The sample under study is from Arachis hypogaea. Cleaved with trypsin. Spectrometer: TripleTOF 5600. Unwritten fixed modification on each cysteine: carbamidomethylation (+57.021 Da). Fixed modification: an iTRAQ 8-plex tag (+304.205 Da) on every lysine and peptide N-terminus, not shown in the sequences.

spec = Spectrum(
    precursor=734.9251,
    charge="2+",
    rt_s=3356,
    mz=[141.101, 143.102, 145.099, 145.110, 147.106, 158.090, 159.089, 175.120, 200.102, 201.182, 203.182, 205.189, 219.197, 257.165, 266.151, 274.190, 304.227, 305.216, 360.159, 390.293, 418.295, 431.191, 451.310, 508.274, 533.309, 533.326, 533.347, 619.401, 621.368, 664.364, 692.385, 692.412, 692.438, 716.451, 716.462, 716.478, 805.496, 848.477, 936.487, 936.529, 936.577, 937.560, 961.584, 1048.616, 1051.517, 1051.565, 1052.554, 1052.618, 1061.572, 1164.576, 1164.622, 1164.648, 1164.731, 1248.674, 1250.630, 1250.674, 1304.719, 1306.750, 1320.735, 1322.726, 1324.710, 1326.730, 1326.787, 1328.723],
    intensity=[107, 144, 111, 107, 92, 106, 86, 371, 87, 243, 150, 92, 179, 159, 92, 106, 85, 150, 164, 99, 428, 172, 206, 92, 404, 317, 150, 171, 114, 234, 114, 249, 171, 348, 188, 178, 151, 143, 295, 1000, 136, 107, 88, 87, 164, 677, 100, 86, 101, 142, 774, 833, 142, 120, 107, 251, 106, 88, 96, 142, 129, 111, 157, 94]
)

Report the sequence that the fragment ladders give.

The precursor has m/z 734.9251 and charge 2+, which gives a neutral mass of 1467.836 Da.

We read the y series from the C-terminus, starting from water plus a proton (19.018):
y1 175.120: +156.102 = R
y2 274.190: +99.070 = V
y(n) 621.368: +347.178 = a gap, left open
y(n) 692.412: +71.044 = A
y(n) 805.496: +113.084 = L/I
y(n) 936.529: +131.033 = M
y(n) 1051.565: +115.036 = D
From the end of the y ladder to the whole peptide (MH+): 417.28 = L/I with the terminal +304.21

b series, N-terminal end first, starting from the mass of a proton (1.007):
b1 418.295: +417.288 = L/I with the terminal +304.21
b2 533.326: +115.031 = D
b3 664.364: +131.038 = M
b5 848.477: +184.113 = possibly A + L/I (order not shown)

Partial sequence: LDMLA<347.178>VR. Any L could be I.

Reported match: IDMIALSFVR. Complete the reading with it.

347.178: LSF, 347.185 by calculation
The peptide's calculated mass is 1467.843 Da.

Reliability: 99%
Assignments:
175.120: y1 +R
274.190: y2 +V
621.368: y5 +LSF
692.412: y6 +A
805.496: y7 +I
936.529: y8 +M
1051.565: y9 +D
418.295: b1 +I
533.326: b2 +D
664.364: b3 +M
848.477: b5 +IA
961.584: b6 +L
1048.616: b7 +S
158.090: y1-NH3
257.165: y2-NH3
360.159: internal DMI
305.216: cleaved tag